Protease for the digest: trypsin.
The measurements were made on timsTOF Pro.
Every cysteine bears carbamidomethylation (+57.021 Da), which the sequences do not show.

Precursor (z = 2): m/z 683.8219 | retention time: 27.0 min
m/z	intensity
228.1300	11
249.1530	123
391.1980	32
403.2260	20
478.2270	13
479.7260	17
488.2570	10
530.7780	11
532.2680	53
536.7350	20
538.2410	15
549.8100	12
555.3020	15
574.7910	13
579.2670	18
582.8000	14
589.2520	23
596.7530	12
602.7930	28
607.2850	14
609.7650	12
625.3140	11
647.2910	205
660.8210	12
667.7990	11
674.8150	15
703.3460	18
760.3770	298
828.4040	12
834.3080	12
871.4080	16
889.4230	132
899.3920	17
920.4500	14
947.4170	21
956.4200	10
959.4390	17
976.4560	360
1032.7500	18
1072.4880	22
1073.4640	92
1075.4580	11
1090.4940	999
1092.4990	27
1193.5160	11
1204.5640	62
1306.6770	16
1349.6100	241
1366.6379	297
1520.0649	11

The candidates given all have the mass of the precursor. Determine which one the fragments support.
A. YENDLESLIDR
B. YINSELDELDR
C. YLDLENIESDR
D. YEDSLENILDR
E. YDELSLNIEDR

B

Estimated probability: 99%
What each peak is: 391.20 is b3+; 403.23 is y3+; 478.23 is b4+; 479.73 is y8-H2O++; 532.27 is y4+; 536.74 is y9-H2O++; 589.25 is b5-H2O+; 647.29 is y5+; 674.82 is parent-H2O++; 760.38 is y6+; 871.41 is y7-H2O+; 889.42 is y7+; 959.44 is y8-NH3+; 976.46 is y8+; 1072.49 is y9-H2O+; 1073.46 is y9-NH3+; 1090.49 is y9+; 1366.64 is parent+